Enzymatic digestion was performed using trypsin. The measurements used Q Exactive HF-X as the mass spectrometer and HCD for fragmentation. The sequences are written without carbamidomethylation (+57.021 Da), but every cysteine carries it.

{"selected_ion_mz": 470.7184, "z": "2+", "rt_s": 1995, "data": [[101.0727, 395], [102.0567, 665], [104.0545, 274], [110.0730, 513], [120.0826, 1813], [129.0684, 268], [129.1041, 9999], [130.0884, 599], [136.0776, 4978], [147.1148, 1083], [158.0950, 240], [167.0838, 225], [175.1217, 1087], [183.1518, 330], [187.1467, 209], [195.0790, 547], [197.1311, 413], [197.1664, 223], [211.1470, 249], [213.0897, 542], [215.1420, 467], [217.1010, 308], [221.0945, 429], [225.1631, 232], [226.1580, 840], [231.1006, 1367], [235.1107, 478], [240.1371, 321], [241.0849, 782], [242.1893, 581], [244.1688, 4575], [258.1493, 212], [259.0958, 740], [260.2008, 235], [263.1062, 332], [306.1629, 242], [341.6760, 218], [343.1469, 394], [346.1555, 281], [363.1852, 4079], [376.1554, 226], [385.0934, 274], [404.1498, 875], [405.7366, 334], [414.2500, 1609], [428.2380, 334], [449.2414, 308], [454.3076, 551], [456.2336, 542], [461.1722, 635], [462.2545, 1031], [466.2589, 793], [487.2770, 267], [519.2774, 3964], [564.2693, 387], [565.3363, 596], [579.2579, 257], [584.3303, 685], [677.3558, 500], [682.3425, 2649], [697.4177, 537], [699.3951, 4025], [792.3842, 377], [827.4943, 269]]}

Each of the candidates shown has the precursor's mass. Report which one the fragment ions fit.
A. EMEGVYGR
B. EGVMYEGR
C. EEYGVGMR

The answer is C, EEYGVGMR. b and y ions matched in the spectrum: 1 for A, 1 for B and 8 for C.

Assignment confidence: 0.99
Assignments: 102.0567 is a1, 104.0545 is imm M, 136.0776 is imm Y, 158.0950 is y1-NH3, 175.1217 is y1, 231.1006 is a2, 241.0849 is b2-H2O, 259.0958 is b2, 306.1629 is y2, 341.6760 is y6²⁺, 346.1555 is y3-NH3, 363.1852 is y3, 404.1498 is b3-H2O, 461.1722 is b4-H2O, 462.2545 is y4, 519.2774 is y5, 682.3425 is y6